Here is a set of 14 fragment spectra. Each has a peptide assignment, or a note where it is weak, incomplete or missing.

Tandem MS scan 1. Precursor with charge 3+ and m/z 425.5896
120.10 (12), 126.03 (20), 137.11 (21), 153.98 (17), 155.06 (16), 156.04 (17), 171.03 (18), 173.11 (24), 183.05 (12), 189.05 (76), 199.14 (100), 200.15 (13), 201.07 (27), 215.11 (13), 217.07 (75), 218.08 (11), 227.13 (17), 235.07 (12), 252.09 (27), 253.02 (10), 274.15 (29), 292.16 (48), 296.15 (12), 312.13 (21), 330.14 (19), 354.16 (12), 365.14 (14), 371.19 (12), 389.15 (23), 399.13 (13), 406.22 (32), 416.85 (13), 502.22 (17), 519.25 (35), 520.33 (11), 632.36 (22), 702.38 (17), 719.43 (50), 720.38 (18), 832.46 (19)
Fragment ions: y1 +K(+8.01) at 155.06 | y2 +H at 292.16 | y3 +N at 406.22 | y4 +L at 519.25 | y5 +L at 632.36 | y6 +S at 719.43 | y7 +L at 832.46 | y7^2 at 416.85 | b2 +LI at 227.13 | y1-H2O at 137.11 | y2-H2O at 274.15 | y3-NH3 at 389.15 | y4-NH3 at 502.22 | y6-NH3 at 702.38 | b3-H2O at 296.15 | a2 at 199.14 | y4 iso1 at 520.33 | y6 iso1 at 720.38
Likeliest peptide: LISELSLLNHK(+8.01) (99%)
Elemental formula: C51[13C]6H99N13[15N]2O17 | Measured neutral mass: 1273.747 Da | Order taken from the database: S3-E4

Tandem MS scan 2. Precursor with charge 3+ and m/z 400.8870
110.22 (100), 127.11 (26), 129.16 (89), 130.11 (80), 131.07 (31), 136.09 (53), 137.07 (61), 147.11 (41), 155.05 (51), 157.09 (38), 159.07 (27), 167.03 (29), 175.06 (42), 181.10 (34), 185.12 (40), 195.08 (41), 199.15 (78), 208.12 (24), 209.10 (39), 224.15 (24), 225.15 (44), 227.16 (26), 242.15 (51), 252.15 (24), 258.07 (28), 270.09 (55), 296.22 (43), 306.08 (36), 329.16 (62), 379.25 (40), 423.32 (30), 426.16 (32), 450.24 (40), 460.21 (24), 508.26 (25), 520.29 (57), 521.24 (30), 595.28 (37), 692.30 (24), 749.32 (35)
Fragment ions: y1 +K(+8.01) at 155.05 | y2 +S at 242.15 | y3 +H at 379.25 | y4 +E at 508.26 | y5 +S at 595.28 | y6 +P at 692.30 | y7 +G at 749.32 | b2 +LL at 227.16 | y1-H2O at 137.07 | y2-H2O at 224.15 | b2-H2O at 209.10 | a2 at 199.15 | immonium H at 110.22
Likeliest peptide: LLQPGPSEHSK(+8.01) (99%)
Elemental formula: C46[13C]6H85N13[15N]2O17 | Measured neutral mass: 1199.639 Da | Order taken from the database: Q3-P4

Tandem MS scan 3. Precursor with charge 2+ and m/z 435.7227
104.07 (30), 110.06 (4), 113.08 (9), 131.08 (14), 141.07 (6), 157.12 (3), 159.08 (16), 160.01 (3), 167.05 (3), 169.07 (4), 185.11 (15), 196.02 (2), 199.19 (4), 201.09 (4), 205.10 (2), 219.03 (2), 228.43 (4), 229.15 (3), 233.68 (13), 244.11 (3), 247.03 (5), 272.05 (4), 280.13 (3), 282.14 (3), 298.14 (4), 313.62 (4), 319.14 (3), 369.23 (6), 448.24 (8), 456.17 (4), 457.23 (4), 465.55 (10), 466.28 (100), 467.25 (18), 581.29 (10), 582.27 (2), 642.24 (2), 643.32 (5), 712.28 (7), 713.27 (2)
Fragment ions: y1 +R(+10.01) at 185.11 | y2 +L at 298.14 | y3 +A at 369.23 | y4 +P at 466.28 | y4^2 at 233.68 | y5 +D at 581.29 | y6 +M at 712.28 | b2 +GT at 159.08 | y1-H2O at 167.05 | y2-H2O at 280.13 | y4-H2O at 448.24 | b2-H2O at 141.07 | b3-H2O at 272.05 | a2 at 131.08 | immonium M at 104.07 | y4 iso1 at 467.25 | y5 iso1 at 582.27 | y6 iso1 at 713.27
Likeliest peptide: GTMDPALR(+10.01) (99%)
Elemental formula: C29[13C]6H61N7[15N]4O12S | Measured neutral mass: 869.431 Da | Order taken from the database: G1-T2

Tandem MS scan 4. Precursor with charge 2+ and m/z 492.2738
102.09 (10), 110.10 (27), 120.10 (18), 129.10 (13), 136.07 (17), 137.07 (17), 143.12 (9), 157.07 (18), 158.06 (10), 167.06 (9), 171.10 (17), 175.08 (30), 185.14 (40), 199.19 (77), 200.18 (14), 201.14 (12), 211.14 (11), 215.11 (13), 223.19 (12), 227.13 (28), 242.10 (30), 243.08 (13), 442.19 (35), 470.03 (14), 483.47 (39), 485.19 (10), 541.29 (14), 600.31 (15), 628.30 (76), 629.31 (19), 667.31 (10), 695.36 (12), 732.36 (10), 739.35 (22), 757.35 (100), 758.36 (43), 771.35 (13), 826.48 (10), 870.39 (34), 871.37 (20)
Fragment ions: y1 +R(+10.01) at 185.14 | y2 +G at 242.10 | y4 +AE at 442.19 | y5 +V at 541.29 | y6 +S at 628.30 | y7 +E at 757.35 | y8 +L at 870.39 | b2 +IL at 227.13 | y1-H2O at 167.06 | y7-H2O at 739.35 | a2 at 199.19 | a8 at 771.35 | precursor-H2O^2 at 483.47 | y6 iso1 at 629.31 | y7 iso1 at 758.36 | y8 iso1 at 871.37
Likeliest peptide: ILESVAEGR(+10.01) (99%)
Elemental formula: C35[13C]6H72N8[15N]4O15 | Measured neutral mass: 982.533 Da | Order taken from the database: A6-E7

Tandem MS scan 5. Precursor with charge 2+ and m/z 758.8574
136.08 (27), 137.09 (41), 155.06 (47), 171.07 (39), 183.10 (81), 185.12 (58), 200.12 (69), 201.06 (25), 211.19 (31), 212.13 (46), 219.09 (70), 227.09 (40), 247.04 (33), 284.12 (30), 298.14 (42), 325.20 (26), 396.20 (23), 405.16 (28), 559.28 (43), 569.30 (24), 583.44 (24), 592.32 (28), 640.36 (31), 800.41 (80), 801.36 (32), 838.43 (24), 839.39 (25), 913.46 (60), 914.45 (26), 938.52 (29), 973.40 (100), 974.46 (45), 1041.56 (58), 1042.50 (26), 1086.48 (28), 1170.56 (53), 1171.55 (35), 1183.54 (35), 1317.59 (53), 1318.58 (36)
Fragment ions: y1 +K(+8.01) at 155.06 | y2 +G at 212.13 | y3 +L at 325.20 | y4 +A at 396.20 | y9 at 973.40 | y10 +L at 1086.48 | y11 +P at 1183.54 | y11^2 at 592.32 | b2 +DM at 247.04 | y1-H2O at 137.09 | y11-H2O^2 at 583.44 | a2 at 219.09 | y9 iso1 at 974.46
Likeliest peptide: DMSPLSETEMALGK(+8.01) (99%)
Elemental formula: C56[13C]6H105N13[15N]2O24S2 | Measured neutral mass: 1515.700 Da | Order taken from the database: D1-M2, S6-M10

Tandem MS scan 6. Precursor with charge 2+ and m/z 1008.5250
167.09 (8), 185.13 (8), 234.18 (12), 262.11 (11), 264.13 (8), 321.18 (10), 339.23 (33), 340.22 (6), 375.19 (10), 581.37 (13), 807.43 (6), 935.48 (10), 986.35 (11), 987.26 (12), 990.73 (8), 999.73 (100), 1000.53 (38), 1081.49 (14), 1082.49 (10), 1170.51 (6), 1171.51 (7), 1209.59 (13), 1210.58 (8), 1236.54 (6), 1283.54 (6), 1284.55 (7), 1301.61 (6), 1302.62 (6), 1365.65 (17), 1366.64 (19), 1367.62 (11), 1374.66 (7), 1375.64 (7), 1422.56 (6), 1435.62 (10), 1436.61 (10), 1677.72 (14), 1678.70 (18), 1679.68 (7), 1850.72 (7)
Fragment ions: none made
Likeliest peptide: no confident match
Measured neutral mass: 2015.035 Da

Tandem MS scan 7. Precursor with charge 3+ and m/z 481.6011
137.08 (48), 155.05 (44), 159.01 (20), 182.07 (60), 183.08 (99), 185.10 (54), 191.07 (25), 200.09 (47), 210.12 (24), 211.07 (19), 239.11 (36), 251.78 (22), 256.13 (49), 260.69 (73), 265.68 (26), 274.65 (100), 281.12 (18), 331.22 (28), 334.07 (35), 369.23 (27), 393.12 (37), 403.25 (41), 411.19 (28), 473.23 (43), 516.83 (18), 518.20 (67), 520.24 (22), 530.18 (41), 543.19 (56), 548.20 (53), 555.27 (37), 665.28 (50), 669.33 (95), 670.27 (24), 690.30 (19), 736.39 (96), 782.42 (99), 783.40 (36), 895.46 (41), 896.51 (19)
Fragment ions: y1 +R(+10.01) at 185.10 | y3 +AL at 369.23 | y4 +W at 555.27 | y5 +N at 669.33 | y6 +L at 782.42 | y7 +L at 895.46 | y8^2 +H at 516.83 | b2 +HT at 239.11 | b4 +AT at 411.19 | b5 +H at 548.20 | b5^2 at 274.65 | b6^2 +L at 331.22 | y2-NH3 at 281.12 | b4-H2O at 393.12 | b5-H2O at 530.18 | a5 at 520.24 | immonium W at 159.01 | y5 iso1 at 670.27 | y6 iso1 at 783.40 | y7 iso1 at 896.51
Likeliest peptide: HTATHLLNWALR(+10.01) (99%)
Elemental formula: C59[13C]6H101N17[15N]4O16 | Measured neutral mass: 1441.781 Da | Order taken from the database: H1-T2, A3-T4, A10-L11

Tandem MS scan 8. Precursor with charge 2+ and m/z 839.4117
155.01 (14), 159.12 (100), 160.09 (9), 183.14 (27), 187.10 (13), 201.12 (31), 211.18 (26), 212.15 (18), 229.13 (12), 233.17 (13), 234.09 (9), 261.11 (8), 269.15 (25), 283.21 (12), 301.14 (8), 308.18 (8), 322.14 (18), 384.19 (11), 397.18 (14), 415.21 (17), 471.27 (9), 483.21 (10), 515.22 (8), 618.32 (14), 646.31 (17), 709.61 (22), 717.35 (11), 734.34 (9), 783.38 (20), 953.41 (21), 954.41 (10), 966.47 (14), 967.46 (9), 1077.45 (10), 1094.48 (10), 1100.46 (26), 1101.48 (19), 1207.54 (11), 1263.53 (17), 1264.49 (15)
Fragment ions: y1 +K(+8.01) at 155.01 | y2 +N at 269.15 | y3 +D at 384.19 | y4 +V at 483.21 | y5 +Y at 646.31 | y6 +H at 783.38 | y8 +GL at 953.41 | y9 +F at 1100.46 | y10 +Y at 1263.53 | b2 +EV at 229.13 | b3 +W at 415.21 | b2-H2O at 211.18 | b3-H2O at 397.18 | a2 at 201.12 | immonium W at 159.12 | y8 iso1 at 954.41 | y9 iso1 at 1101.48 | y10 iso1 at 1264.49
Likeliest peptide: EVWYFGLHYVDNK(+8.01) (99%)
Elemental formula: C75[13C]6H108N16[15N]2O21 | Measured neutral mass: 1676.809 Da | Order taken from the database: E1-V2, G6-L7

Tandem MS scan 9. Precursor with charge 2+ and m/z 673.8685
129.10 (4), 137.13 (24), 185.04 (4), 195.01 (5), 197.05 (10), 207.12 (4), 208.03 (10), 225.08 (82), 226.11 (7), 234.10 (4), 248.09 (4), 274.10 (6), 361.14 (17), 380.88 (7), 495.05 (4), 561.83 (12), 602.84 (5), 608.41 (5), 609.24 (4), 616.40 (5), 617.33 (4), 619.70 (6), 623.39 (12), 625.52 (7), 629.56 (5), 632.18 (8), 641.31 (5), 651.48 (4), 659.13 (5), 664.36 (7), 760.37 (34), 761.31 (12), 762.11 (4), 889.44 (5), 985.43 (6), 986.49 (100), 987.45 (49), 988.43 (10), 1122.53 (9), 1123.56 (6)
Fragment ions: none made
Likeliest peptide: unassigned
Measured neutral mass: 1345.722 Da

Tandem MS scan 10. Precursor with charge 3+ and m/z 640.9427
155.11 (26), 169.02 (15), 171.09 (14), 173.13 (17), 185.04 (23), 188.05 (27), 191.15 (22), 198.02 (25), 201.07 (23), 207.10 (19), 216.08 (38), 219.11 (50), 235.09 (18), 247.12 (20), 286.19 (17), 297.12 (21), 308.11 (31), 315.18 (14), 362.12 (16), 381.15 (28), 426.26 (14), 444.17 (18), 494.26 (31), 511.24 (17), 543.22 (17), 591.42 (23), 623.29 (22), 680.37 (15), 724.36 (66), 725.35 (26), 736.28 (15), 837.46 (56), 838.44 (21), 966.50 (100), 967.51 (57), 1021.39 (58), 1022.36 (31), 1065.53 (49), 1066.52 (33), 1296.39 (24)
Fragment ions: none made
Likeliest peptide: no reliable match
Measured neutral mass: 1919.806 Da

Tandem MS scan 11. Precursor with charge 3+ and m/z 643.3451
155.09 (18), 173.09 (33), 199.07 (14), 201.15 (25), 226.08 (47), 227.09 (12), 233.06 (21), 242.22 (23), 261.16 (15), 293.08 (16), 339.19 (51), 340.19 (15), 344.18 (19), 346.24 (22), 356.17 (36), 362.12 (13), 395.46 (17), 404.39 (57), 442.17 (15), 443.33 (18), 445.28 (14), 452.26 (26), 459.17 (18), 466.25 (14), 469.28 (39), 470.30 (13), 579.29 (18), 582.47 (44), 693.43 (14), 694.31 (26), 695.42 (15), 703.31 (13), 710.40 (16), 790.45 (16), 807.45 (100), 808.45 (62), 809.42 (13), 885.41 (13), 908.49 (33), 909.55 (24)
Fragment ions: y1 +K(+8.01) at 155.09 | y2 +S at 242.22 | y3 +N at 356.17 | y4 +I at 469.28 | y5 +I at 582.47 | y6 +Q at 710.40 | y7 +P at 807.45 | y7^2 at 404.39 | y8 +T at 908.49 | b2 +LS at 201.15 | b5 +GSN at 459.17 | y3-NH3 at 339.19 | y7-NH3 at 790.45 | b5-NH3 at 442.17 | a2 at 173.09 | y4-NH3 or b9-H2O^2 at 452.26 | y4 iso1 at 470.30 | y7 iso1 at 808.45 | y8 iso1 at 909.55
Likeliest peptide: LSGSNPYTTVTPQIINSK(+8.01) (99%)
Elemental formula: C78[13C]6H138N20[15N]2O29 | Measured neutral mass: 1927.013 Da | Order taken from the database: L1-S2, G3-N5, P6-V10

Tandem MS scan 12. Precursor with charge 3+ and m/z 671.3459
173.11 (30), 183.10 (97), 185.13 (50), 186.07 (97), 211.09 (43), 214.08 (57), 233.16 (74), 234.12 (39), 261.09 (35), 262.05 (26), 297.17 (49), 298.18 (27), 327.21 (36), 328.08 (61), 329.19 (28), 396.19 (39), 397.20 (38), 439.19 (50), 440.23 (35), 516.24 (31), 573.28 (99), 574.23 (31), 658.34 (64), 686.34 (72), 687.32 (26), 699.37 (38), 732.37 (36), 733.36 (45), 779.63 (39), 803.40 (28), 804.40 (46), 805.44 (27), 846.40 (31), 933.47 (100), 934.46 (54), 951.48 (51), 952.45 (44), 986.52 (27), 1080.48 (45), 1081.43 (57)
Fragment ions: none made
Likeliest peptide: not identified
Measured neutral mass: 2011.016 Da

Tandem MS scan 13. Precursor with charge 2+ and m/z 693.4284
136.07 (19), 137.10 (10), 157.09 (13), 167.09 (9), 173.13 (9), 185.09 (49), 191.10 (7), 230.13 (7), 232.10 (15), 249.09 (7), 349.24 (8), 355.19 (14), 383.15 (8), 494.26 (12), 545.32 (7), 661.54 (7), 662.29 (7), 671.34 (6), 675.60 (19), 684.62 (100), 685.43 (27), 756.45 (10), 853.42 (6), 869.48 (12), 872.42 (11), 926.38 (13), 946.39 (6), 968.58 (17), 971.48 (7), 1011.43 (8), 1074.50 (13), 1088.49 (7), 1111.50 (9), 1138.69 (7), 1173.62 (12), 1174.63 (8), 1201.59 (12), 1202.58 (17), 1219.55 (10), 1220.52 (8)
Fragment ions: none made
Likeliest peptide: none found
Measured neutral mass: 1384.842 Da

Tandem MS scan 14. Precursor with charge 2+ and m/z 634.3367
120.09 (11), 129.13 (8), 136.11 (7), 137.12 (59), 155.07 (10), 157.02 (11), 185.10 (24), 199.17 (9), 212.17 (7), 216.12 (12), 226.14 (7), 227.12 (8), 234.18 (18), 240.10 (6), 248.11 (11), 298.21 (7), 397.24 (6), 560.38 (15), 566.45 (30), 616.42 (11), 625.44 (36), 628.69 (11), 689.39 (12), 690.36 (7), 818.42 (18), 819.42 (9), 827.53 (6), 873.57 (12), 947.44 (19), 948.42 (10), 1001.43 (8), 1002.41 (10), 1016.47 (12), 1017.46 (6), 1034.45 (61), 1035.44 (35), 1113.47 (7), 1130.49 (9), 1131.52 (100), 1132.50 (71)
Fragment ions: y1 +R(+10.01) at 185.10 | y2 +I at 298.21 | y3 +V at 397.24 | y4 +Y at 560.38 | y5 +E at 689.39 | y6 +E at 818.42 | y7 +E at 947.44 | y8 +S at 1034.45 | y9 +P at 1131.52 | y9^2 at 566.45 | b2 +K(+8.01)P at 234.18 | y8-H2O at 1016.47 | y9-H2O at 1113.47 | b2-H2O at 216.12 | precursor-H2O^2 at 625.44 | immonium Y at 136.11 | y6 iso1 at 819.42 | y7 iso1 at 948.42 | y8 iso1 at 1035.44 | y9 iso1 at 1132.50
Likeliest peptide: K(+8.01)PSEEEYVIR(+10.01) (99%)
Elemental formula: C43[13C]12H88N8[15N]6O19 | Measured neutral mass: 1266.659 Da | Order taken from the database: none

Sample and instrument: Species: Homo sapiens. The data come from Orbitrap Fusion. Fragment m/z values are accurate only to about 0.5.